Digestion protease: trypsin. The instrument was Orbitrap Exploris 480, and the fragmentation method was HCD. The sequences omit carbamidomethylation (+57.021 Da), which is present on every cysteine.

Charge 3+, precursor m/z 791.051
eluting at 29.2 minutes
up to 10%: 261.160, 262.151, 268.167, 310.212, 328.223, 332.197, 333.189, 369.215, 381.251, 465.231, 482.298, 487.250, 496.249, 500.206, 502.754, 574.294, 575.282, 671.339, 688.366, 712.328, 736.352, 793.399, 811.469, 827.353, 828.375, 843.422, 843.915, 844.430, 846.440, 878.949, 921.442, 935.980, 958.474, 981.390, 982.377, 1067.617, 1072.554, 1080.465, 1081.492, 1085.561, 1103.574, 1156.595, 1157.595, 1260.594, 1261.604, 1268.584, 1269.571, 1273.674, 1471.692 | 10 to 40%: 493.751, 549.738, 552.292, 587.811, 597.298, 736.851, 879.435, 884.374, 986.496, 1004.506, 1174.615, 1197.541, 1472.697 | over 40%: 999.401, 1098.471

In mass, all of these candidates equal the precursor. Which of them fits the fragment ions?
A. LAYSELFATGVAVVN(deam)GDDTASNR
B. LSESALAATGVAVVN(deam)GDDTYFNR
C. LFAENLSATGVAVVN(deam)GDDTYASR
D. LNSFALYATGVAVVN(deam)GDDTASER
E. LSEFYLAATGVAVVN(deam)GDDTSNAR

Choice C (LFAENLSATGVAVVN(deam)GDDTYASR). Per candidate, the matched b and y ions number 0 for A, 1 for B, 22 for C, 0 for D and 0 for E.

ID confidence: 99%
Fragment matches: 261.160 (b2), 262.151 (y2), 332.197 (b3), 333.189 (y3), 496.249 (y4), 500.206 (y9++), 549.738 (y10++), 575.282 (b5), 597.298 (y5), 671.339 (b6-NH3), 688.366 (b6), 712.328 (y6), 827.353 (y7), 846.440 (b8), 884.374 (y8), 981.390 (y9-H2O), 982.377 (y9-NH3), 986.496 (b10-H2O), 999.401 (y9), 1004.506 (b10), 1080.465 (y10-H2O), 1085.561 (b11-H2O), 1098.471 (y10), 1103.574 (b11), 1156.595 (b12-H2O), 1157.595 (b12-NH3), 1174.615 (b12), 1197.541 (y11), 1268.584 (y12), 1273.674 (b13)